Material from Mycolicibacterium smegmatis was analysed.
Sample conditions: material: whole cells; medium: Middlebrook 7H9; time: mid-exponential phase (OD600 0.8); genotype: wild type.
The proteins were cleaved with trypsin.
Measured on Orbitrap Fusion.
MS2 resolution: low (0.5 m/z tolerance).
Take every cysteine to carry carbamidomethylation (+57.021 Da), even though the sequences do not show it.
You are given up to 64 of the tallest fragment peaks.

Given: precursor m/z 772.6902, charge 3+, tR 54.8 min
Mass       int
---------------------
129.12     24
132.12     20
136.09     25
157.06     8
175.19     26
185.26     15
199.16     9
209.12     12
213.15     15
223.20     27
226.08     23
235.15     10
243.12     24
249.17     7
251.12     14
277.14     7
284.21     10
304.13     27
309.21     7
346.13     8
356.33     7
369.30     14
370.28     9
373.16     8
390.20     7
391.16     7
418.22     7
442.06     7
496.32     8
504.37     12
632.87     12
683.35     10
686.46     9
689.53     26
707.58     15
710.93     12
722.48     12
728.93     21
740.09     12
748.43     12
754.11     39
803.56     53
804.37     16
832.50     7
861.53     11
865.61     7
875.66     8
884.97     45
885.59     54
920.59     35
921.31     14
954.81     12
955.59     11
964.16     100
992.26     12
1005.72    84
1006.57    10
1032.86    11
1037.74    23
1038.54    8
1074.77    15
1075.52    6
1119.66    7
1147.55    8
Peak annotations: 136.09: Y immonium; 157.06: y1-H2O; 175.19: y1; 226.08: b2-NH3; 243.12: b2; 304.13: y2; 356.33: b6 2+; 373.16: b3-NH3; 390.20: b3; 504.37: y4 or y8 2+; 632.87: y10 2+; 689.53: y11 2+; 722.48: y6; 754.11: y12 2+; 803.56: y13 2+; 884.97: y14 2+; 920.59: y15 2+; 921.31: b8-H2O; 964.16: y16 2+; 1037.74: y17 2+; 1119.66: y9-NH3
Candidates, best first: {"NQM[+15.9949]SAYVELQEREFAAEER": 0.99}
Modifications: oxidation on M3
Error: -0.0 ppm
Share of listed intensity explained: 47%
Backbone bonds with an ion: 11 of 18
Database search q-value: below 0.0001
Taxon: Mycolicibacterium smegmatis
Measured neutral mass: 2315.049 Da